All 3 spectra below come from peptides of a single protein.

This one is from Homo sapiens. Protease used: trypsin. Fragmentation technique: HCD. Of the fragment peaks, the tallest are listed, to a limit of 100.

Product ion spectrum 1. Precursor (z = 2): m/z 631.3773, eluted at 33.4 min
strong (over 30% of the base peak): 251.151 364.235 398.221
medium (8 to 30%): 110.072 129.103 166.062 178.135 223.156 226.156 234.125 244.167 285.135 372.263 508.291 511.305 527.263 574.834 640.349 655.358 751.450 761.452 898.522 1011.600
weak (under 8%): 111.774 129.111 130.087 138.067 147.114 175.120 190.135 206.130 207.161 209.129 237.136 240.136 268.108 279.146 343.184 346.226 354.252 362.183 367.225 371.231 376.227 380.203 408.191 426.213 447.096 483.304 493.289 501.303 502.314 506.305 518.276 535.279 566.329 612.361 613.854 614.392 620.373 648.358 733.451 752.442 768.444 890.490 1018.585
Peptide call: LHIFHIEKPK (prob. 99%)
Explained peaks: {"147.114": "y1", "244.167": "y2", "372.263": "y3", "501.303": "y4", "614.392": "y5", "751.450": "y6", "376.227": "y6++", "898.522": "y7", "1011.600": "y8", "506.305": "y8++", "574.834": "y9++", "251.151": "b2", "364.235": "b3", "511.305": "b4", "648.358": "b5", "761.452": "b6", "890.490": "b7", "1018.585": "b8", "129.103": "y1-H2O", "130.087": "y1-NH3", "226.156": "y2-H2O", "354.252": "y3-H2O", "367.225": "y6-H2O++", "566.329": "y9-NH3++", "346.226": "b3-H2O", "493.289": "b4-H2O", "223.156": "a2", "620.373": "a5", "733.451": "a6", "285.135": "int(FH)", "371.231": "int(IEK)", "398.221": "int(HIF)", "508.291": "int(HIEK)", "527.263": "int(FHIE)", "535.279": "int(HIFH)", "110.072": "imm. H"}

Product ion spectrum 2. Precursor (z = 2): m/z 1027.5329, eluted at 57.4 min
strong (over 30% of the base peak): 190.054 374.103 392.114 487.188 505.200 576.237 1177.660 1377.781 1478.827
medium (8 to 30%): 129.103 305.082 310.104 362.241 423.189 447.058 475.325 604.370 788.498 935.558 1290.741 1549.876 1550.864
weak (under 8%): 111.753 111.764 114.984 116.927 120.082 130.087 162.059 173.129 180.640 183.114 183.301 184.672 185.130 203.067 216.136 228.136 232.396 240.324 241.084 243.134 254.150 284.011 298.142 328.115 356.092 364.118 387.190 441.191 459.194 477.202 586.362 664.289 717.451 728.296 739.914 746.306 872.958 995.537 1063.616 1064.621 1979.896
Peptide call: (ac)-M(ox)DSLATSINQFALELSKK (prob. 99%)
Explained peaks: {"362.241": "y3", "475.325": "y4", "604.370": "y5", "717.451": "y6", "788.498": "y7", "935.558": "y8", "1063.616": "y9", "1177.660": "y10", "1290.741": "y11", "1377.781": "y12", "1478.827": "y13", "739.914": "y13++", "1549.876": "y14", "190.054": "b1", "305.082": "b2", "392.114": "b3", "505.200": "b4", "576.237": "b5", "129.103": "y1-H2O", "130.087": "y1-NH3", "586.362": "y5-H2O", "241.084": "b2-CH4SO", "328.115": "b3-CH4SO", "374.103": "b3-H2O", "487.188": "b4-H2O", "746.306": "b7-H2O", "162.059": "a1", "364.118": "a3", "477.202": "a4", "995.537": "precursor-CH4SO++", "185.130": "int(LA)", "203.067": "int(DS)", "216.136": "int(SK)", "228.136": "int(IN)", "243.134": "int(LE)", "387.190": "int(DSLA)", "120.082": "imm. F", "1064.621": "y9 isotope"}

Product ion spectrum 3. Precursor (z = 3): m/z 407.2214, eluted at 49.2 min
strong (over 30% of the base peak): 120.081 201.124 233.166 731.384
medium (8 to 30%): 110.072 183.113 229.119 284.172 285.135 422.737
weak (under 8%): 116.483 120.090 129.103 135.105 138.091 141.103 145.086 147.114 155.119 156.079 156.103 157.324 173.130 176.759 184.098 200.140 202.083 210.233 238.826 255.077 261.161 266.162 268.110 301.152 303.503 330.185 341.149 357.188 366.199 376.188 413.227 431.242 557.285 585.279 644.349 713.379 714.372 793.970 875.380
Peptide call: N(deam)LFLSNVFHK (prob. 99%)
Explained peaks: {"147.114": "y1", "284.172": "y2", "431.242": "y3", "644.349": "y5", "731.384": "y6", "366.199": "y6++", "422.737": "y7++", "229.119": "b2", "376.188": "b3", "129.103": "y1-H2O", "266.162": "y2-H2O", "413.227": "y3-H2O", "713.379": "y6-H2O", "357.188": "y6-H2O++", "201.124": "a2", "202.083": "int(SN)", "233.166": "int(LF-CO)", "261.161": "int(LF)", "285.135": "int(FH)", "301.152": "int(SNV)", "110.072": "imm. H", "120.081": "imm. F"}

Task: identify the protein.
Serpin B10 (SERPINB10, P48595).

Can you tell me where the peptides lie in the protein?
MDSLATSINQFALELSKK (1-18), LHIFHIEKPK (226-235), NLFLSNVFHK (330-339).

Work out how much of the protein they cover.
Coverage = 38/397 residues = 10%.